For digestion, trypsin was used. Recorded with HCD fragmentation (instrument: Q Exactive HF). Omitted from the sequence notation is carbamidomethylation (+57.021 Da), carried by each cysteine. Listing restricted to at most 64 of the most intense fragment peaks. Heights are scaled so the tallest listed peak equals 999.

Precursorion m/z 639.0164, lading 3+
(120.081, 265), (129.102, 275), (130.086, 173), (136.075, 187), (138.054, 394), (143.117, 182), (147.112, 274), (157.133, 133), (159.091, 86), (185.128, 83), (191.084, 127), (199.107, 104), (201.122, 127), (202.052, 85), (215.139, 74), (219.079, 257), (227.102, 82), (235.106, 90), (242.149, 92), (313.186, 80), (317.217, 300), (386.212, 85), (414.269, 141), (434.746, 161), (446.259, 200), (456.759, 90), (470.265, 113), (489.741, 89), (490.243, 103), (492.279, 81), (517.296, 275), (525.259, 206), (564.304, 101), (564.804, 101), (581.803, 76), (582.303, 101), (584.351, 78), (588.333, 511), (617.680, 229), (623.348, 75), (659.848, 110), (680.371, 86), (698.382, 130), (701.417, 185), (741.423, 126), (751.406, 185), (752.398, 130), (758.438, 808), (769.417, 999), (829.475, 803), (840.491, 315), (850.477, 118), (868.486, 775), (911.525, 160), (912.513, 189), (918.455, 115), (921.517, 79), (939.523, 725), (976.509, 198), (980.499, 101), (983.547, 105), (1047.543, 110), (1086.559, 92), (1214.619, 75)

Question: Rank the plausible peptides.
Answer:
1. ELDRLAAVAM(ox)AGLAAEGLK	99%

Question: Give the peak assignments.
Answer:
| m/z | ion |
|---|---|
| 147.112 | y1 |
| 317.217 | y3 |
| 446.259 | y4 |
| 517.296 | y5 |
| 588.333 | y6 |
| 701.417 | y7 |
| 758.438 | y8 |
| 829.475 | y9 |
| 976.509 | y10 |
| 1047.543 | y11 |
| 698.382 | b6 |
| 769.417 | b7 |
| 868.486 | b8 |
| 434.746 | b8^2 |
| 939.523 | b9 |
| 470.265 | b9^2 |
| 1086.559 | b10 |
| 1214.619 | b12 |
| 129.102 | y1-H2O |
| 130.086 | y1-NH3 |
| 912.513 | y10-CH4SO |
| 983.547 | y11-CH4SO |
| 564.804 | y12-H2O^2 |
| 680.371 | b6-H2O |
| 751.406 | b7-H2O |
| 752.398 | b7-NH3 |
| 850.477 | b8-H2O |
| 921.517 | b9-H2O |
| 215.139 | a2 |
| 741.423 | a7 |
| 840.491 | a8 |
| 911.525 | a9 |
| 617.680 | precursor-CH4SO^3 |
| 157.133 | internal-LA-CO |
| 185.128 | internal-LA |
| 191.084 | internal-AM(ox)-CO |
| 219.079 | internal-AM(ox) |
| 242.149 | internal-AAV |
| 313.186 | internal-AAVA |

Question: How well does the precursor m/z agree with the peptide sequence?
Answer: Against the calculated m/z of 639.0154, the error is +1.5 ppm.

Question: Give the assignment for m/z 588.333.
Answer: The ion y6 gives the peak at m/z 588.333; it corresponds to the last 6 residues (AAEGLK), charge 1+.

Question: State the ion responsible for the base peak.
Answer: mz=769.417; ion=b7; description=the first 7 residues (ELDRLAA), charge 1+